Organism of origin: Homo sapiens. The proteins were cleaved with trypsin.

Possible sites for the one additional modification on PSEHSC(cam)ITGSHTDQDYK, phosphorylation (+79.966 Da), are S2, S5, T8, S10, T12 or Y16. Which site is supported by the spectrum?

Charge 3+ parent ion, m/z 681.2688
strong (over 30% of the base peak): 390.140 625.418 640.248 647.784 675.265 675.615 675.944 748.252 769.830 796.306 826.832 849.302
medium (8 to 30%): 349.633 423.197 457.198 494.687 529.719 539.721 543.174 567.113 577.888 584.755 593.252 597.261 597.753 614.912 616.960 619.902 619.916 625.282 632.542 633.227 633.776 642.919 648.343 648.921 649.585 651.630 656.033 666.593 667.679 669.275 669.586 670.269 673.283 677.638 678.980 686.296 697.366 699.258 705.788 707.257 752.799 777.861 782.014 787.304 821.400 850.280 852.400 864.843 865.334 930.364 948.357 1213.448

The fragment evidence, y2 at 390.140, y5 at 748.252 and b15²⁺ at 826.832, agrees with Y16 but not with T12. The ion evidence from y2 at 390.140, b15²⁺ at 826.832 and y6 at 849.302 matches a modified Y16 and not a modification on S10. y2 at 390.140, b15²⁺ at 826.832 and y6 at 849.302 can be explained by Y16 but not by T8. The peptide is PSEHSC(cam)ITGSHTDQDY(ph)K; the site is Y16.

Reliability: very high
Labelled peaks: 390.140 -> y2; 633.227 -> y4; 748.252 -> y5; 849.302 -> y6; 752.799 -> y12²⁺; 796.306 -> y13²⁺; 864.843 -> y14²⁺; 648.921 -> y16³⁺; 349.633 -> b6²⁺; 597.261 -> b11²⁺; 647.784 -> b12²⁺; 826.832 -> b15²⁺; 948.357 -> b16²⁺; 1213.448 -> y10-H2O; 787.304 -> y13-H2O²⁺; 675.265 -> parent-H2O³⁺